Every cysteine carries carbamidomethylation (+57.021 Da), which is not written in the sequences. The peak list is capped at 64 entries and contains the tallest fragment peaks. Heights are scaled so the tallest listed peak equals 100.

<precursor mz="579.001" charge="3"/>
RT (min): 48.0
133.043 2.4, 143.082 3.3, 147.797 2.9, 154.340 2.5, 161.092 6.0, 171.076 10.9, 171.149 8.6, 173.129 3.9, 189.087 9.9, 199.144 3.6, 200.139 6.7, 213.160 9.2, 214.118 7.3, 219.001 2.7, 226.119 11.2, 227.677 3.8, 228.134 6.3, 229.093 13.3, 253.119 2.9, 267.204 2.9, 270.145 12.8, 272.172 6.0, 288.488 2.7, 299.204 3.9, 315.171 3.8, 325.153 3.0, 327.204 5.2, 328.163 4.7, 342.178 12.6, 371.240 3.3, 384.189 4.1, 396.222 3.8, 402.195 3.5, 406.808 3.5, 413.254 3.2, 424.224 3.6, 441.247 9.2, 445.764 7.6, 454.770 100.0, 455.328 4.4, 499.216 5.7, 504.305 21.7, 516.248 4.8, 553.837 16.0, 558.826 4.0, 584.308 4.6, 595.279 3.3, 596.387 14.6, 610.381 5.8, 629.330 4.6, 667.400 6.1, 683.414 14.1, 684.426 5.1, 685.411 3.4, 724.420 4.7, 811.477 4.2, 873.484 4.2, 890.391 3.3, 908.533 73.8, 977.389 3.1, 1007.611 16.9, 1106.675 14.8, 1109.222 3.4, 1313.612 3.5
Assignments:
- y2 +PR, 272.17
- y3 +V, 371.24
- y5 +PK, 596.39
- y6 +S, 683.41
- y7 +Q, 811.48
- y8 +P, 908.53
- y8^2, 454.77
- y9 +V, 1007.61
- y9^2, 504.31
- y10 +V, 1106.68
- y10^2, 553.84
- y11^2 +I, 610.38
- y12^2 +N, 667.40
- y13^2 +N, 724.42
- b2 +ST, 189.09
- b4 +VN, 402.20
- b5 +N, 516.25
- b6 +I, 629.33
- y8-H2O^2, 445.76
- b2-H2O, 171.08
- b3-H2O, 270.15
- b4-H2O, 384.19
- b5-NH3, 499.22
- a2, 161.09
- internal VV-CO, 171.15
- internal VV, 199.14
- internal NI-CO, 200.14
- internal IV, 213.16
- internal VN, 214.12
- internal PQ, 226.12
- internal NI, 228.13
- internal NN, 229.09
- internal NIV, 327.20
- internal VNN, 328.16
- internal NNI, 342.18
- internal VNNI, 441.25
Potential peptides:
#1 STVNNIVVPQSPKVPR (99%)
Molecular formula: C76H131N23O23 | Matched intensity: 83% | Bonds covered: 12 of 15 | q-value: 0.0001

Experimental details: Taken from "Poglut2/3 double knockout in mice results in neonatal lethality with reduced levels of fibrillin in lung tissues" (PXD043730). Taxon: Mus musculus. Proteins were cut into peptides with trypsin. The spectra come from Q Exactive, and fragmentation was by HCD.